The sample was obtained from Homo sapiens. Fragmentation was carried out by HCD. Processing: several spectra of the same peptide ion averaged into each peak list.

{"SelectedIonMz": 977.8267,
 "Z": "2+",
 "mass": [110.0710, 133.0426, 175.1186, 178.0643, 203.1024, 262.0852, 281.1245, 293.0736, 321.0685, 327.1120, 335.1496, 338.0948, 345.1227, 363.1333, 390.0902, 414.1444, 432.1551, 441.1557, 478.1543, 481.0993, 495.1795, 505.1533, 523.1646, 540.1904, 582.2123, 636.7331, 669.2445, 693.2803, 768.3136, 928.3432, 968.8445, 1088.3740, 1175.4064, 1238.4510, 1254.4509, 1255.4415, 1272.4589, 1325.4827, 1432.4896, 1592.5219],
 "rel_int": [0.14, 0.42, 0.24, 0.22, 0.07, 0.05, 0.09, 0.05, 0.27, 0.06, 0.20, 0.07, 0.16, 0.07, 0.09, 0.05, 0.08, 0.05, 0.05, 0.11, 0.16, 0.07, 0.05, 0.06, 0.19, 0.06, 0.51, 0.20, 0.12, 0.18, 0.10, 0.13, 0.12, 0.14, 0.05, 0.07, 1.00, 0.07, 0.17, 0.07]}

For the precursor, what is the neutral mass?
Taking the proton mass 1.00728 off the m/z and then multiplying by 2 gives 1953.639 Da.

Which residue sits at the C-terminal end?
It is arginine (R).

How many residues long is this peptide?
Number of residues: 15.

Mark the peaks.
y1 +R at 175.1186, y2 +C(cam) at 335.1496, y3 +C(cam) at 495.1795, y4 +S at 582.2123, y5 +S at 669.2445, y6 +V at 768.3136, y7 +C(cam) at 928.3432, y8 +C(cam) at 1088.3740, y9 +S at 1175.4064, y10 +P at 1272.4589, y10²⁺ at 636.7331, y11 +C(cam) at 1432.4896, y12 +C(cam) at 1592.5219, b2 +TT at 203.1024, b3 +C(cam) at 363.1333, b4 +C(cam) at 523.1646, y3-NH3 at 478.1543, y10-H2O at 1254.4509, y10-NH3 at 1255.4415, b3-H2O at 345.1227, b4-H2O at 505.1533, int(TC(cam)) at 262.0852, int(C(cam)C(cam)-CO) at 293.0736, int(C(cam)C(cam)) at 321.0685, int(C(cam)C(cam)C(cam)) at 481.0993, immonium C(cam) at 133.0426

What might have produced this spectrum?
TTC(cam)C(cam)C(cam)PSC(cam)C(cam)VSSC(cam)C(cam)R - secure

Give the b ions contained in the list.
b2, b3 and b4.